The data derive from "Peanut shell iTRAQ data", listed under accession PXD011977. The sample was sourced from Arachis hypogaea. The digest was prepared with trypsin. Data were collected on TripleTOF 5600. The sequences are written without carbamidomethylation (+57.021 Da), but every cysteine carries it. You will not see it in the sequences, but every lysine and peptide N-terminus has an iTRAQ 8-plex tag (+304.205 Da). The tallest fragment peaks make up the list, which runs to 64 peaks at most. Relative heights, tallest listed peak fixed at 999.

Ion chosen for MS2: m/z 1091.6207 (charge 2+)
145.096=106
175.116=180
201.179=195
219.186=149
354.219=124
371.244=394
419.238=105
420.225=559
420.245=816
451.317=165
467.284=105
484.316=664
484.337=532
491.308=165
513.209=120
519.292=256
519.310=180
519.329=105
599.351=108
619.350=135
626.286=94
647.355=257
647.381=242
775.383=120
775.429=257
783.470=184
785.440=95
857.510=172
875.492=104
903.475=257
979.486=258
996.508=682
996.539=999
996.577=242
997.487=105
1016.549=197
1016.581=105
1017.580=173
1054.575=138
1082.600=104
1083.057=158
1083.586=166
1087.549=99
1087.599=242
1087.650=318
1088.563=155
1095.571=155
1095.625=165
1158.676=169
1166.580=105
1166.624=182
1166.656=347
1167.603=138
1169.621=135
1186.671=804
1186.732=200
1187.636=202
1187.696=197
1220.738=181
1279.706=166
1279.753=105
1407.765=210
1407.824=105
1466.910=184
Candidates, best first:
- DVQQQLAVPNWDLPVR, 0.99
Mods: only the fixed ones
Chemical formula: C91[13C]7H156N27[15N]O28
Calculated monoisotopic mass: 2181.1849 Da
Error: +19.2 ppm
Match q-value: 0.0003
Measured neutral mass: 2181.227 Da
Order taken from the database: P9-N10, P14-V15
Matched peaks:
y1: 175.12
y3-NH3: 354.22
y3: 371.24
b1: 420.25
y4: 484.32
a2: 491.31
int PNWD: 513.21
b2: 519.31
y5: 599.35
b3: 647.36
b4: 775.43
y6: 785.44
a5: 875.49
b5: 903.48
y8-NH3: 979.49
y8: 996.54
b6: 1016.58
p-H2O++: 1082.60
b7: 1087.60
a8: 1158.68
y10: 1166.62
b8: 1186.67
y11: 1279.71
y12: 1407.77